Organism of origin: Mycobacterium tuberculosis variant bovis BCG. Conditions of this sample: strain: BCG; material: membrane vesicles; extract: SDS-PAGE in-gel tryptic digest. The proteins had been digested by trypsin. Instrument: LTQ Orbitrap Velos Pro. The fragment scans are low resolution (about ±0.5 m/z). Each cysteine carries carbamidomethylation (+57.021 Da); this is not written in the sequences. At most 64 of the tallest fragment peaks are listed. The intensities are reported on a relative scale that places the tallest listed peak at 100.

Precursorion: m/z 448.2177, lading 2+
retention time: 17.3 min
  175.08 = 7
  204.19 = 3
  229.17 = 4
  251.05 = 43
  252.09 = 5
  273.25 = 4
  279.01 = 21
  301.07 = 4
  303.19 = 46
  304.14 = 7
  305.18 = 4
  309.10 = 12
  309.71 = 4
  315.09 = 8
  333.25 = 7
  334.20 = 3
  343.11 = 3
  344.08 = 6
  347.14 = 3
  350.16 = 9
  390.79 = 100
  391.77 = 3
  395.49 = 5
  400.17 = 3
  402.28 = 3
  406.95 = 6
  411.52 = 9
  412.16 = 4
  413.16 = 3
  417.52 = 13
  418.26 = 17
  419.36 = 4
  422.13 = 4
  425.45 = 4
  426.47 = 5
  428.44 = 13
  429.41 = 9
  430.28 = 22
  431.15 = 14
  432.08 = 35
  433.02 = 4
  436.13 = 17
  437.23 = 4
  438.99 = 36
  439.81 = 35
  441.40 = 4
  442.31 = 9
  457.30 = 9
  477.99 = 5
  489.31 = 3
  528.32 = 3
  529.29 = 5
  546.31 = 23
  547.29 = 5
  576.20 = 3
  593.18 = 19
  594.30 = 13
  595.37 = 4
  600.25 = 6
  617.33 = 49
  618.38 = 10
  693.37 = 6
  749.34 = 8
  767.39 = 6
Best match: DYAQDRK
Probability correct: 99%
Mods: none
Elemental formula: C37H58N12O14
Theoretical neutral mass: 894.4195 Da
Precursor error: +1.5 ppm
Explained intensity: 54%
Cleavages seen: 6 of 6
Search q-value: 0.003
Source protein: 8-oxo-(d)GTP phosphatase (mutT1, P9WIY3)
Location: 135-141
Precursor neutral mass: 894.421 Da
Cleavage: one end was not made by the enzyme
Order not shown by the fragments: none
Fragment matches: 303.19 y2, 418.26 y3, 546.31 y4, 617.33 y5, 309.10 y5++, 390.79 y6++, 279.01 b2, 350.16 b3, 593.18 b5, 749.34 b6, 528.32 y4-H2O, 529.29 y4-NH3, 576.20 b5-NH3, 251.05 a2, 438.99 precursor-H2O++, 419.36 y3 13C, 547.29 y4 13C, 618.38 y5 13C